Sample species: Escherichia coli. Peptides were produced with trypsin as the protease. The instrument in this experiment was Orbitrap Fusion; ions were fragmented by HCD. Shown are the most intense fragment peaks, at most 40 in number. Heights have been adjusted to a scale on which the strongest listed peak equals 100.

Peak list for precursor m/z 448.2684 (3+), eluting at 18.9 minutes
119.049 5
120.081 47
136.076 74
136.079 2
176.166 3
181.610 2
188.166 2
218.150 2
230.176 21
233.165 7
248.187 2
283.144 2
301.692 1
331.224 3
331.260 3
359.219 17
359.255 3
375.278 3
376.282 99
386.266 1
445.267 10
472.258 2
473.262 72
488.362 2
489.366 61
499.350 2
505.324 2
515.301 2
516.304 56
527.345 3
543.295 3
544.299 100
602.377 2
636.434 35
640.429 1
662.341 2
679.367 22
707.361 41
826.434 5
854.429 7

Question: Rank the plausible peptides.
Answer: (tmt)-ENAYFIK(tmt)
Estimated confidence: very high
Alternative assignments: none close

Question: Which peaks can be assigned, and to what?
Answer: 120.081 is immonium F, 136.076 is immonium Y, 331.224 is a1, 359.219 is b1, 359.255 is y1-NH3, 376.282 is y1, 445.267 is a2, 473.262 is b2, 489.366 is y2, 516.304 is a3, 544.299 is b3, 636.434 is y3, 679.367 is a4, 707.361 is b4, 826.434 is a5, 854.429 is b5

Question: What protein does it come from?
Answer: Tryptophanase (tnaA, Q8XB34), residues 233 to 239.

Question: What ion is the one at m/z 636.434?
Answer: That peak, m/z 636.434, is y3: the last 3 residues (FIK), charge 1+.

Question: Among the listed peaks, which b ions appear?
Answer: b1, b2, b3, b4 and b5.